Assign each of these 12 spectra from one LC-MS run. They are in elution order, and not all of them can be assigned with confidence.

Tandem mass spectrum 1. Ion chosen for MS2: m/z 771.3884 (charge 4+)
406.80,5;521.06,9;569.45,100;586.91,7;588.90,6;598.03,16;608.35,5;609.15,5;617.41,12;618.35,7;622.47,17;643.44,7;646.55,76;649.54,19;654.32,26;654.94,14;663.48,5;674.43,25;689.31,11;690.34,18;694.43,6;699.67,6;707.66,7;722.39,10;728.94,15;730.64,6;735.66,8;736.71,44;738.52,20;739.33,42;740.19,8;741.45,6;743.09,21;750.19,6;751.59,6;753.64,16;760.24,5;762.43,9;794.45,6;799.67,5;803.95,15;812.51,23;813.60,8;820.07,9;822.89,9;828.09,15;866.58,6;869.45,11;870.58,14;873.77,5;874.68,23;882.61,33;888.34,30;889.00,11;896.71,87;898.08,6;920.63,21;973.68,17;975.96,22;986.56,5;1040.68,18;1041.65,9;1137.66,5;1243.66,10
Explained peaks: 617.41 is y4, 674.43 is y5, 870.58 is y7, 1040.68 is y9, 521.06 is y9^2, 1137.66 is y10, 569.45 is y10^2, 598.03 is y11^2, 654.32 is y12^2, 751.59 is y14^2, 920.63 is y18^2, 1243.66 is b11, 622.47 is b11^2, 820.07 is b16^2, 888.34 is b17^2, 973.68 is b19^2, 649.54 is b19^3, 738.52 is b22^3, 803.95 is b24^3, 822.89 is b25^3, 1041.65 is y9+i
Possible sequences: {"(tmt)-GDRGENGSP(ox)GAP(ox)GAPGHP(ox)GPP(ox)GPVGPSGK(tmt)": "possible, 60%", "(tmt)-GDRGENGSP(ox)GAP(ox)GAP(ox)GHPGPP(ox)GPVGPSGK(tmt)": "unlikely, 5%", "(tmt)-GDRGENGSP(ox)GAPGAP(ox)GHP(ox)GPP(ox)GPVGPSGK(tmt)": "unlikely, 5%"}
The doubt is over which residue is modified.

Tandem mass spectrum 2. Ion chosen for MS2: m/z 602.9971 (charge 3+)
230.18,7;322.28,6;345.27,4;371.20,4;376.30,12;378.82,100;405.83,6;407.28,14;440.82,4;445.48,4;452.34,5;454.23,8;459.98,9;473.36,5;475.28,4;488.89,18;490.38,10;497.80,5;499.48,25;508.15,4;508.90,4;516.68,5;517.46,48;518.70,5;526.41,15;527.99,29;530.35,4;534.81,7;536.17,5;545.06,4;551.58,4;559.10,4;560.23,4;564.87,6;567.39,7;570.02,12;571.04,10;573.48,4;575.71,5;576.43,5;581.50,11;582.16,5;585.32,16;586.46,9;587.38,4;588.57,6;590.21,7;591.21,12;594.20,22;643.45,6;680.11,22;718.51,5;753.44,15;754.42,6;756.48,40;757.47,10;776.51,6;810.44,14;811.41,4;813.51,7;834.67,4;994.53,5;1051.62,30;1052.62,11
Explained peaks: 376.30 is y1, 473.36 is y2, 530.35 is y3, 643.45 is y4, 756.48 is y5, 378.82 is y5^2, 813.51 is y6, 407.28 is y6^2, 499.48 is y8^2, 527.99 is y9^2, 753.44 is b6, 810.44 is b7, 405.83 is b7^2, 994.53 is b9, 497.80 is b9^2, 1051.62 is b10, 526.41 is b10^2, 490.38 is y8-H2O^2, 488.89 is b9-H2O^2, 517.46 is b10-H2O^2, 754.42 is b6+i, 757.47 is y5+i, 811.41 is b7+i, 1052.62 is b10+i
Possible sequences: {"(tmt)-GPSGPQGPSGP(ox)P(ox)GPK(tmt)": "likely, 75%"}

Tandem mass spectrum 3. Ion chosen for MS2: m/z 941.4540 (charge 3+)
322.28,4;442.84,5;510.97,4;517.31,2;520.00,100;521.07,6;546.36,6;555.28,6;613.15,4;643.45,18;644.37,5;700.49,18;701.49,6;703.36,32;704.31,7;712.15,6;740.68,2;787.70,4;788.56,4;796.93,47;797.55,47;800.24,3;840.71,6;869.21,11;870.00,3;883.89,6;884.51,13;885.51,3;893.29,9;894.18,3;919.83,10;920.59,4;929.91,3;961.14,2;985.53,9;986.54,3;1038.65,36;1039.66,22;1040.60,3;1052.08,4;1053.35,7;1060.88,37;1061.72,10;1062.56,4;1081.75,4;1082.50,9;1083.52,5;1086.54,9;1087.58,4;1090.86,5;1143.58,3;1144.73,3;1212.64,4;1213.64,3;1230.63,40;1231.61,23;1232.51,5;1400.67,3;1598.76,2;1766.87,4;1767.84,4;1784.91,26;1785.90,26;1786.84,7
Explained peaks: 643.45 is y4, 322.28 is y4^2, 700.49 is y5, 884.51 is y7, 442.84 is y7^2, 1038.65 is y9, 520.00 is y9^2, 712.15 is y13^2, 796.93 is y15^2, 840.71 is y16^2, 869.21 is y17^2, 919.83 is y18^2, 1060.88 is y21^2, 517.31 is b3, 703.36 is b5, 985.53 is b8, 1086.54 is b9, 1143.58 is b10, 1230.63 is b11, 1400.67 is b13, 1598.76 is b15, 1784.91 is b17, 893.29 is b17^2, 1144.73 is y23-H2O^2, 1212.64 is b11-H2O, 1766.87 is b17-H2O, 961.14 is b19-H2O^2, 644.37 is y4+i, 701.49 is y5+i, 704.31 is b5+i, 885.51 is y7+i, 986.54 is b8+i, 1039.66 is y9+i, 1087.58 is b9+i, 1231.61 is b11+i, 1785.90 is b17+i
Possible sequences: {"(tmt)-GDDGEPGQTGSP(ox)GPTGEPGPSGPP(ox)GK(tmt)": "likely, 75%"}

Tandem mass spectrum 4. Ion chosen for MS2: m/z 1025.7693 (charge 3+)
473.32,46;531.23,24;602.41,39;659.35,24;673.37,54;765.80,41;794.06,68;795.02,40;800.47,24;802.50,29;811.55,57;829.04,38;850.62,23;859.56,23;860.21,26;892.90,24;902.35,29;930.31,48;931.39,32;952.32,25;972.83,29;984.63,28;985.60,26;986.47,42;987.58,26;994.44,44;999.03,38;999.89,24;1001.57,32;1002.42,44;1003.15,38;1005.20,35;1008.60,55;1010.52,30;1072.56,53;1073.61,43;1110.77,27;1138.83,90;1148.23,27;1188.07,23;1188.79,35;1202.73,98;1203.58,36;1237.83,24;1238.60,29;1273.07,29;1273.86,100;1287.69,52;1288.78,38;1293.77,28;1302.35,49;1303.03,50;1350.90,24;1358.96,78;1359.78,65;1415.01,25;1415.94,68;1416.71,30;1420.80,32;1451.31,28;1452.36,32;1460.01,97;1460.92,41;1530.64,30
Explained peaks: 602.41 is y5, 673.37 is y6, 802.50 is y7, 1001.57 is y9, 1072.56 is y10, 1287.69 is y12, 659.35 is b4, 902.35 is b6, 859.56 is b13^2, 1002.42 is b16^2, 1237.83 is b21^2, 1415.94 is b24^2, 1451.31 is b25^2, 800.47 is y16-H2O^2, 850.62 is b13-H2O^2, 473.32 is y4 or b2, 1302.35 is y24^2 or b22^2, 1288.78 is y12+i
Possible sequences: {"(tmt)-QDDADQDMM(diox)M(ox)AGMASQAAQEAELNAR": "unlikely, 35%", "(tmt)-QDDADQDM(diox)MM(ox)AGMASQAAQEAELNAR": "unlikely, 20%", "(tmt)-QDDADQDM(ox)M(diox)MAGMASQAAQEAELNAR": "unlikely, 15%", "(tmt)-QDDADQDMMM(ox)AGM(diox)ASQAAQEAELNAR": "unlikely, 10%"}
The doubt is over which residue is modified.

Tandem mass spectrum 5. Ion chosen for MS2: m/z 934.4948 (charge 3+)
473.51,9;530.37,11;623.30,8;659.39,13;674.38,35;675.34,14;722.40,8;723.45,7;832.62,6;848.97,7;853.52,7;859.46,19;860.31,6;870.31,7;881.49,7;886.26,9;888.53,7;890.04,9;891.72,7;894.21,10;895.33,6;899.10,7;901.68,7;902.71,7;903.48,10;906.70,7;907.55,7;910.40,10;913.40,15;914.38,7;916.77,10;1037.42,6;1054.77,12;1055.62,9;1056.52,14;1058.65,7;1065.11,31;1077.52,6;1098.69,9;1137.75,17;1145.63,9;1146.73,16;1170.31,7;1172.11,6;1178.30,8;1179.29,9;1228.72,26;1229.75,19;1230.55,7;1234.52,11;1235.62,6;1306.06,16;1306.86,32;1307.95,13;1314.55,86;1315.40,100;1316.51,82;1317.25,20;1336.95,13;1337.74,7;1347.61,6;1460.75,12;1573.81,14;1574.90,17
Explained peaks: 1228.72 is y8, 1179.29 is y18^2, 859.46 is b6, 1234.52 is b9, 1347.61 is b10, 1460.75 is b11, 1573.81 is b12, 1098.69 is y7-NH3, 1170.31 is y18-H2O^2, 899.10 is b14-H2O^2, 674.38 is b4 or b10^2, 860.31 is b6+i, 1235.62 is b9+i, 1574.90 is b12+i
Possible sequences: {"(tmt)-NTNDANSC(cam)QIIIP(ox)QNQVNRK(tmt)": "possible, 40%"}

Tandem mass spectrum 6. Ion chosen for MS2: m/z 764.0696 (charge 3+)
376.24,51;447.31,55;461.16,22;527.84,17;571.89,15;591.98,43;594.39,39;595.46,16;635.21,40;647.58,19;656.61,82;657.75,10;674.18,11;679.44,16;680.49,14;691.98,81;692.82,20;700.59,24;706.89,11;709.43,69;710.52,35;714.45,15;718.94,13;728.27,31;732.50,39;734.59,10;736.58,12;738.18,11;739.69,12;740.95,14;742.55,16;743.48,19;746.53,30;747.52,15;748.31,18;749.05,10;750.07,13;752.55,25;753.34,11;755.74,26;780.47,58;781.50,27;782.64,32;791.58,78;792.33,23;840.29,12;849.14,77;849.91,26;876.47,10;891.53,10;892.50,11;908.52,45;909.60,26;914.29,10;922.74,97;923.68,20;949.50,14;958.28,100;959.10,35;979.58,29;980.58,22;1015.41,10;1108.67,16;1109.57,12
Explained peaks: 376.24 is y1, 447.31 is y2, 594.39 is y3, 709.43 is y4, 780.47 is y5, 908.52 is y6, 979.58 is y7, 1108.67 is y8, 679.44 is b5, 527.84 is b8^2, 591.98 is b9^2, 656.61 is b10^2, 691.98 is b11^2, 791.58 is b13^2, 849.14 is b14^2, 922.74 is b15^2, 958.28 is b16^2, 891.53 is y14^2 or y6-NH3, 595.46 is y3+i, 710.52 is y4+i, 781.50 is y5+i, 909.60 is y6+i, 980.58 is y7+i, 1109.57 is y8+i
Possible sequences: {"(tmt)-AHAAVW(kyn)NAQEAQADFAK(tmt)": "probable, 85%"}

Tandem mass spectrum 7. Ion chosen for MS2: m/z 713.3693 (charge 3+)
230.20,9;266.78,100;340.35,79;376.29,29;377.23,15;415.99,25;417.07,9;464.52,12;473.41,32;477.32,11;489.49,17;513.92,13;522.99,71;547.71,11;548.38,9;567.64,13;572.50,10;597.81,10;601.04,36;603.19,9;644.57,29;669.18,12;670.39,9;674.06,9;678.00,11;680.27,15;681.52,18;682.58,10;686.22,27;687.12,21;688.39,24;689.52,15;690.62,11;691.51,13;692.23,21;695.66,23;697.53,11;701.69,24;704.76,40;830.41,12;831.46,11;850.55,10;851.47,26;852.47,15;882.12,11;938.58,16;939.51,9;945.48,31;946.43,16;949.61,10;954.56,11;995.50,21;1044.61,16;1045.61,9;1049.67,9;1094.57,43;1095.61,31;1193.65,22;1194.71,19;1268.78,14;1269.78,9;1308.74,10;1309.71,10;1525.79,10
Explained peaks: 376.29 is y1, 266.78 is y2^2, 340.35 is y3^2, 830.41 is y4, 415.99 is y4^2, 945.48 is y5, 473.41 is y5^2, 1044.61 is y6, 522.99 is y6^2, 572.50 is y7^2, 601.04 is y8^2, 644.57 is y9^2, 688.39 is b5, 851.47 is b6, 938.58 is b7, 995.50 is b8, 1094.57 is b9, 547.71 is b9^2, 1193.65 is b10, 597.81 is b10^2, 1308.74 is b11, 489.49 is b8-H2O^2, 882.12 is b14^2 or y13-H2O^2, 852.47 is b6+i, 939.51 is b7+i, 946.43 is y5+i, 1045.61 is y6+i, 1095.61 is b9+i, 1194.71 is b10+i, 1309.71 is b11+i
Possible sequences: {"(tmt)-AGQTTYSGVVDC(triox)FRK(tmt)": "probable, 85%"}

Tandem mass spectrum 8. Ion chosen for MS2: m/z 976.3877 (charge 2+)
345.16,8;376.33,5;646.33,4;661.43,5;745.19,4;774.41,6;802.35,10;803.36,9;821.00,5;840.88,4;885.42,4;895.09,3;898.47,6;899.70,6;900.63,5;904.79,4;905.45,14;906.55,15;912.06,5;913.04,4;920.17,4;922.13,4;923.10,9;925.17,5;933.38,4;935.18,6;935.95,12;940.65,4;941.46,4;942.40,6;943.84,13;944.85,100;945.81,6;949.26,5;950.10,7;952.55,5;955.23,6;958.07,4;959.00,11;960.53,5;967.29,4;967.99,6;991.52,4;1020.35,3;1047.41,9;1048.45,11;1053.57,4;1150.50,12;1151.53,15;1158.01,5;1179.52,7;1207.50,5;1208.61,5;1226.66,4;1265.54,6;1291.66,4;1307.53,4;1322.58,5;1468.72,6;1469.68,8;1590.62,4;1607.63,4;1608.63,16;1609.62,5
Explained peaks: 745.19 is y8, 802.35 is y9, 933.38 is y10, 1047.41 is y12, 1607.63 is y18, 345.16 is b1, 646.33 is b4, 774.41 is b6, 905.45 is b7, 1150.50 is b10, 1207.50 is b11, 991.52 is a9, 1179.52 is a11
Possible sequences: {"(tmt)-DP(ox)GMGAMGGMGGGMGGGM(diox)F": "unlikely, 30%", "(tmt)-DPGM(ox)GAMGGMGGGM(diox)GGGMF": "unlikely, 5%"}
The doubt is over which residue is modified.

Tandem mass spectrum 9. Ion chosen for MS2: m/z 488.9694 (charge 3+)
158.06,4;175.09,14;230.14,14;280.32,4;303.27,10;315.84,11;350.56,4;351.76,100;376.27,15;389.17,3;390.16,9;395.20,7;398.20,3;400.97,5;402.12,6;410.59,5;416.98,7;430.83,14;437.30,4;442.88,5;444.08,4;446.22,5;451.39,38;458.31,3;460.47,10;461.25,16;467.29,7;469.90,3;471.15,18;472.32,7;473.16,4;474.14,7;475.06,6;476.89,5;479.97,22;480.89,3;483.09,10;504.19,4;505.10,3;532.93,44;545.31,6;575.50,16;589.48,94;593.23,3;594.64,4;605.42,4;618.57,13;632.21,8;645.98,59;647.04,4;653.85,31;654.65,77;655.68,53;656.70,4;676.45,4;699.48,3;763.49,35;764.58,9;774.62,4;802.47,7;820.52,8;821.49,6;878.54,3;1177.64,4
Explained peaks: 175.09 is y1, 458.31 is y4, 230.14 is y4^2, 605.42 is y5, 303.27 is y5^2, 676.45 is y6, 763.49 is y7, 878.54 is y8, 351.76 is b2^2, 532.93 is b6^2, 1177.64 is b7, 589.48 is b7^2, 645.98 is b8^2, 158.06 is y1-NH3, 430.83 is b4^2 or y8-H2O^2, 483.09 is p-H2O^3, 764.58 is y7+i
Possible sequences: {"(tmt)-K(tmt)DSAFGLLR": "confident, 99%"}

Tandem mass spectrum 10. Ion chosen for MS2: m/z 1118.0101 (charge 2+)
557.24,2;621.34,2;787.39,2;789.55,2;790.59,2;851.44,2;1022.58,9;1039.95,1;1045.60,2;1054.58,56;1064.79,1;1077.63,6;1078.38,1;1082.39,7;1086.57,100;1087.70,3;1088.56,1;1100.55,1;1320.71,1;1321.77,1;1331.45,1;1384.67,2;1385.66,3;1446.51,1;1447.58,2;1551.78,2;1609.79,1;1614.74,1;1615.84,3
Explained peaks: 621.34 is b3, 1077.63 is b7-H2O
Possible sequences: {"(tmt)-M(ox)EDTEPFSAELLSAM(diox)MR": "unlikely, 20%", "(tmt)-M(ox)EDTEPFSAELLSAMM(diox)R": "unlikely, 15%"}
The doubt is over which residue is modified.

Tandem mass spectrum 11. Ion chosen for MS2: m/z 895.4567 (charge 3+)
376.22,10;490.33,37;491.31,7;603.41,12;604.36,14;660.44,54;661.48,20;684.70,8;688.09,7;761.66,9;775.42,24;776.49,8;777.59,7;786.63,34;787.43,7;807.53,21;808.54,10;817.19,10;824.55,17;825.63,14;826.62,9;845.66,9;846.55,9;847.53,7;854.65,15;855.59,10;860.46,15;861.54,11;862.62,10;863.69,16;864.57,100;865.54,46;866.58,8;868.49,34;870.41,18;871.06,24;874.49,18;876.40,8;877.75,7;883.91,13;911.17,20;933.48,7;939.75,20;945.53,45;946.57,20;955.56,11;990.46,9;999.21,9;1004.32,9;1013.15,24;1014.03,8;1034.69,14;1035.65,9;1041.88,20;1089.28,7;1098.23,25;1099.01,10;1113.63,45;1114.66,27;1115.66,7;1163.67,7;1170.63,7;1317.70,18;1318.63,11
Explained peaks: 376.22 is y1, 490.33 is y2, 603.41 is y3, 660.44 is y4, 807.53 is y5, 864.57 is y6, 1034.69 is y8, 1163.67 is y9, 786.63 is y13^2, 955.56 is y17^2, 604.36 is b4, 775.42 is b6, 945.53 is b8, 1113.63 is b10, 1170.63 is b11, 761.66 is b14^2, 854.65 is b16^2, 911.17 is b17^2, 939.75 is b18^2, 1098.23 is b21^2, 846.55 is y6-H2O, 1089.28 is b21-H2O^2, 860.46 is a7, 870.41 is y15^2 or b7-H2O, 491.31 is y2+i, 661.48 is y4+i, 776.49 is b6+i, 808.54 is y5+i, 865.54 is y6+i, 946.57 is b8+i, 1035.65 is y8+i
Possible sequences: {"(tmt)-GIGM(ox)GNLGPAGM(diox)GMEGIGFGINK(tmt)": "possible, 50%", "(tmt)-GIGM(ox)GNLGPAGMGM(diox)EGIGFGINK(tmt)": "possible, 40%"}
The doubt is over which residue is modified.

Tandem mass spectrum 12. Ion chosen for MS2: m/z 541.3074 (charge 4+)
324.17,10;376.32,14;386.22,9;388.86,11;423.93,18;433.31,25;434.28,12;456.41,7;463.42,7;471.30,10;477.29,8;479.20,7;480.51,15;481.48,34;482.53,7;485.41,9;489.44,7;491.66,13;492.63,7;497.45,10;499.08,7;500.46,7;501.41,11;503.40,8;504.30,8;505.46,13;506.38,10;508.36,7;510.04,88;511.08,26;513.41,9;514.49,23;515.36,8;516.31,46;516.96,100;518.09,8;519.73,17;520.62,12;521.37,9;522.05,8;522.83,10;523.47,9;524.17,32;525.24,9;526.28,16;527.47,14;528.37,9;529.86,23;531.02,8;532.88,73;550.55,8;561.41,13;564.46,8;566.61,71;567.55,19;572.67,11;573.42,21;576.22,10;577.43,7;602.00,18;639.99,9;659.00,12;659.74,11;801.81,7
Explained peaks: 376.32 is y1, 433.31 is y2, 561.41 is y3, 481.48 is y6^2, 510.04 is y7^2, 566.61 is y8^2, 659.00 is y10^2, 505.46 is b2, 516.31 is b8^2, 477.29 is a2
Possible sequences: {"(tmt)-QFAAQANAIGPW(kyn)IQGK(tmt)": "probable, 85%"}

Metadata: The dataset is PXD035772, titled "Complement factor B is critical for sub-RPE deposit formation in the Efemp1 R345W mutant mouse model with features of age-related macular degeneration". The sample originates from Mus musculus. Protease for the digest: trypsin. The instrument in this experiment was Orbitrap Fusion Lumos; ions were fragmented by CID. Fragments were measured at unit resolution, so match them within 0.5 m/z.